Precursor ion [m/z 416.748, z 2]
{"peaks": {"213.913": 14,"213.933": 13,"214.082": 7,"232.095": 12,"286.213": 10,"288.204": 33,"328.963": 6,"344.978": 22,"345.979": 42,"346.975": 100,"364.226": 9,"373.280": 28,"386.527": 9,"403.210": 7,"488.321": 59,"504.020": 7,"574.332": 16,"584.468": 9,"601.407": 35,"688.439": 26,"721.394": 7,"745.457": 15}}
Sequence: SGSLK[Lactyl]LR, probability 90%
Mods: lactylation on K5
Chemical formula: C35H65N11O12
Share of listed intensity explained: 40%
Bond coverage: 5 of 6
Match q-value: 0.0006
From protein: Cyclin-T2 (CCNT2, O60583)
Position in protein: 502-508
Protein's organism: Homo sapiens
Observed mass: 831.481 Da
Order not shown by the fragments: L6-R7
Matched peaks:
b3-H2O	214.082
b3	232.095
y2	288.204
y6-H2O++	364.226
y3	488.321
y4	601.407
y5	688.439
y6	745.457

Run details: This one is from Homo sapiens. Sample details: strain: HepG2; material: cells; health: hepatoblastoma; genotype: SIRT1 knockout; extract: lysine lactylation peptide enrichment (pan anti-Kla). The digesting enzyme was trypsin. How were the spectra acquired? On Q Exactive HF, using HCD.